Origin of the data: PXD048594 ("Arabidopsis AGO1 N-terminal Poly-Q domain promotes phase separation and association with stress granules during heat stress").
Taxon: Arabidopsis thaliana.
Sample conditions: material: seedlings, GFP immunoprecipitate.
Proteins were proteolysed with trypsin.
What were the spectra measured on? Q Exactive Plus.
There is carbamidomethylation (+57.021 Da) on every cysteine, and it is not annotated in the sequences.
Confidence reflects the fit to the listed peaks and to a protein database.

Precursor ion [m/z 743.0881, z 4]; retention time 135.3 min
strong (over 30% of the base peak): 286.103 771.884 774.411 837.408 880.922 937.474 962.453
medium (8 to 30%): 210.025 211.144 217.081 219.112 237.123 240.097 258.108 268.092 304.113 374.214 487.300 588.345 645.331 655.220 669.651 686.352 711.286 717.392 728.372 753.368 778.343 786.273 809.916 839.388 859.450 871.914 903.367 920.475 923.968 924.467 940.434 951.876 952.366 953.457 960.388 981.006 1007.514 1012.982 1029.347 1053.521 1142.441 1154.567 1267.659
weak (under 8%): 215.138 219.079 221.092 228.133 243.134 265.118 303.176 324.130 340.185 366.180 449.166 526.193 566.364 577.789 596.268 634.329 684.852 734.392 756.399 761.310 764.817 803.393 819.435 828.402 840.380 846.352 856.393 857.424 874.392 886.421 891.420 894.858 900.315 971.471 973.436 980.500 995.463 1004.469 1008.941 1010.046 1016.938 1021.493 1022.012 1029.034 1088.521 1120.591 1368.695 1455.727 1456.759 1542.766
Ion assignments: 937.474 y8, 774.411 y7, 588.345 y5, 1142.441 b10, 960.388 b16²⁺, 374.214 y3, 1029.347 b9, 903.367 b15²⁺, 487.300 y4, 717.392 y6, 786.273 b7, 951.876 b16-NH3²⁺, 846.352 b14²⁺, 764.817 b13²⁺, 900.315 b8, 1016.938 b17²⁺, 324.130 b3, 303.176 y2, 756.399 y7-H2O, 526.193 b5, 894.858 b15-NH3²⁺
Match: ADHSDEMNEIKEEYNNLYGETLAQR - almost certain, 99%
Modifications: none
Molecular formula: C124H189N35O48S
Calculated monoisotopic mass: 2968.3145 Da
Mass error: +3.0 ppm
Share of listed intensity explained: 31%
Bond coverage: 17 of 24
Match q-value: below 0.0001
Residues whose order the peaks leave open: A1-H3, S4-D5, E6-M7, K11-E13, Q24-R25